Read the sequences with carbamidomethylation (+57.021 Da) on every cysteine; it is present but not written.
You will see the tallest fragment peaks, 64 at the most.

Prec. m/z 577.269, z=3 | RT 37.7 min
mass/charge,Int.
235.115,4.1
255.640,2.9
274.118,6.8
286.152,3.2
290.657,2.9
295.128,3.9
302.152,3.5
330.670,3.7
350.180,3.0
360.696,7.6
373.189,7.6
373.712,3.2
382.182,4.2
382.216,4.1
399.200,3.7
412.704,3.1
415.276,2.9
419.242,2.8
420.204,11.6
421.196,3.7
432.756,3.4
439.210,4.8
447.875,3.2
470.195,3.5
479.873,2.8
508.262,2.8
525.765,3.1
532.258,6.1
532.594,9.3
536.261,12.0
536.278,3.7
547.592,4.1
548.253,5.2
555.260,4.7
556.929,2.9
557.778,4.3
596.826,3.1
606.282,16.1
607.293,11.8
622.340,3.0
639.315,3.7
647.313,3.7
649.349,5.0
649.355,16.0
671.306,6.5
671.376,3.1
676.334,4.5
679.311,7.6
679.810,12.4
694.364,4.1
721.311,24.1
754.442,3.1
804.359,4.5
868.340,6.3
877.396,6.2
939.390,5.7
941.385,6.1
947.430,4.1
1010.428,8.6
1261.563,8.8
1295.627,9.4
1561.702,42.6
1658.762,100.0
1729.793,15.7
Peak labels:
y3: 420.20
y4: 606.28
y5: 721.31
y6: 868.34
y7: 939.39
y7^2+: 470.20
y8: 1010.43
y11^2+: 679.31
y13: 1561.70
y14: 1658.76
b4: 373.19
b6: 607.29
b7^2+: 360.70
y4-17^2+: 295.13
y11-64^2+: 647.31
prec: 1729.79
internal PGF: 302.15
internal PHLA: 419.24
internal GFPH: 439.21
internal PGFPH: 536.26
internal PGFPHL: 649.35
y11^2+ isotope: 679.81
Leading candidate: APGFPHLAAM[Oxidation]DWMNR
Reliability: 0.99
Also possible: n/a
Modifications: oxidation on M10 | Molecular formula: C77H112N22O20S2 | Theoretical neutral mass: 1728.7865 Da | Explained intensity: 62% | Backbone bonds with an ion: 10 of 14 | From protein: NADH-quinone oxidoreductase subunit D (nuoD, Q9A6X4) | Location: 361-375 | Precursor neutral mass: 1728.785 Da | Residues the ladder does not order: G3-F4, P5-H6, M13-R15

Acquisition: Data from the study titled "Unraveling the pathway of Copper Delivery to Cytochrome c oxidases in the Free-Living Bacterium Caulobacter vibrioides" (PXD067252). The sample material stems from Caulobacter vibrioides NA1000. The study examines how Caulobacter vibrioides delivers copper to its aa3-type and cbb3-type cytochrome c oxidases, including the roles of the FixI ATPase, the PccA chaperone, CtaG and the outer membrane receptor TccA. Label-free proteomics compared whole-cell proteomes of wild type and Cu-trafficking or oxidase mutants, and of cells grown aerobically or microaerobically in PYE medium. Enzyme: trypsin. Mass spectrometer: timsTOF Pro.